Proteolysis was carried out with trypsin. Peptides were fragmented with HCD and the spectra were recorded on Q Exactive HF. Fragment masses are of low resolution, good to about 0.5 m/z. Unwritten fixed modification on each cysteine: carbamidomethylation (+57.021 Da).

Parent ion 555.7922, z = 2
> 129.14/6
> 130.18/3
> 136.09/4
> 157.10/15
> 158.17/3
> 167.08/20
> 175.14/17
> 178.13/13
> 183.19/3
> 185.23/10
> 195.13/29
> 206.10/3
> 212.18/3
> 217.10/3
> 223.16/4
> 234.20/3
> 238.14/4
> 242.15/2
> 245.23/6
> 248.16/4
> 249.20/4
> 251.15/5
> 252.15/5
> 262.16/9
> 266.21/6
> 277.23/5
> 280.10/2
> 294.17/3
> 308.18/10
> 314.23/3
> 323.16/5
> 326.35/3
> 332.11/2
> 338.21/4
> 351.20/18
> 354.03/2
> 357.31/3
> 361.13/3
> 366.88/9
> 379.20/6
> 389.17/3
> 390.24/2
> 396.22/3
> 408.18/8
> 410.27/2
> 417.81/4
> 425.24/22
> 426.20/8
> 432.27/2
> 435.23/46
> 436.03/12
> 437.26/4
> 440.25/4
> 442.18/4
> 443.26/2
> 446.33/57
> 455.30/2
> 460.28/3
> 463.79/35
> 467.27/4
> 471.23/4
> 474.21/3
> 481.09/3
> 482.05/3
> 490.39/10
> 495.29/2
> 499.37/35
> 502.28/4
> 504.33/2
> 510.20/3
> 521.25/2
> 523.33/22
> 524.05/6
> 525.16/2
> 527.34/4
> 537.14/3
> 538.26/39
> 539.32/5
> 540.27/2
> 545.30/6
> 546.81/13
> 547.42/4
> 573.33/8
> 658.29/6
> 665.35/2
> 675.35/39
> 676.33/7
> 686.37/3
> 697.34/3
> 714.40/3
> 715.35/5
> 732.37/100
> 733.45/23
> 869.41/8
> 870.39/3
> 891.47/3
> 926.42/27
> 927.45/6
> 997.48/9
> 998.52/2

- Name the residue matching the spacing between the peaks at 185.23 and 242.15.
  For a gap of 56.92, the match is glycine (G), with residue mass 57.02.

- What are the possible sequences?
  LAGHGHLYSR
Reliability: 99%

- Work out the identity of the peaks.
  136.09 (Y immonium), 157.10 (a2 or y1-H2O), 167.08 (b2-H2O), 175.14 (y1), 185.23 (b2), 242.15 (b3), 262.16 (y2), 351.20 (a4), 361.13 (b4-H2O), 366.88 (y6(2+)), 379.20 (b4), 425.24 (y3), 426.20 (y3 M+1), 435.23 (y7(2+)), 463.79 (y8(2+)), 490.39 (y9-H2O(2+)), 499.37 (y9(2+)), 521.25 (y4-NH3), 538.26 (y4), 539.32 (y4 M+1), 546.81 (prec-H2O(2+)), 573.33 (b6), 675.35 (y5), 676.33 (y5 M+1), 686.37 (b7), 714.40 (y6-H2O), 715.35 (y6-NH3), 732.37 (y6), 733.45 (y6 M+1), 869.41 (y7), 870.39 (y7 M+1), 926.42 (y8), 927.45 (y8 M+1), 997.48 (y9), 998.52 (y9 M+1)

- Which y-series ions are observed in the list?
  y1, y2, y3, y4, y5, y6, y7, y8 and y9.